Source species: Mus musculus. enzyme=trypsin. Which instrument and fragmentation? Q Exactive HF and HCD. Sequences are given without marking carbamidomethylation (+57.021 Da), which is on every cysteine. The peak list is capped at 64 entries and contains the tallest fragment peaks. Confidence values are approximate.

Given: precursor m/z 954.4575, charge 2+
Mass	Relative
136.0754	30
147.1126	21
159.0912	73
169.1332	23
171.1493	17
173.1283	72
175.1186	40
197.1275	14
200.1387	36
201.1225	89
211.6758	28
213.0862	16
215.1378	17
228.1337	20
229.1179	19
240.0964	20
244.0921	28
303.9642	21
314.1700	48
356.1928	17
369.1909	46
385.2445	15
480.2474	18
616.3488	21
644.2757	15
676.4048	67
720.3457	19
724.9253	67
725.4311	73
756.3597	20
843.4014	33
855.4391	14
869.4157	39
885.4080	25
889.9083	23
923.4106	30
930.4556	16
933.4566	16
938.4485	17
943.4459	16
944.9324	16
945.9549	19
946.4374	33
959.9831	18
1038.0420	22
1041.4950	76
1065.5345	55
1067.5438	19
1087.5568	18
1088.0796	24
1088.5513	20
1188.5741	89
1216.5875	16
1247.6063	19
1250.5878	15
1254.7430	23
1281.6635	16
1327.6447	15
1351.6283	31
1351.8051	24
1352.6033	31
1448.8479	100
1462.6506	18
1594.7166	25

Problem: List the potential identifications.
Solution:
  SLIDQYFGVEFETTMK (near certain)

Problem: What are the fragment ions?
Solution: 136.0754: imm(Y); 147.1126: y1; 173.1283: a2; 201.1225: b2; 480.2474: y4; 720.3457: b6; 756.3597: y6; 885.4080: y7; 945.9549: p-NH3^2; 1041.4950: y9; 1188.5741: y10; 1351.6283: y11; 1462.6506: y12-NH3; 1594.7166: y13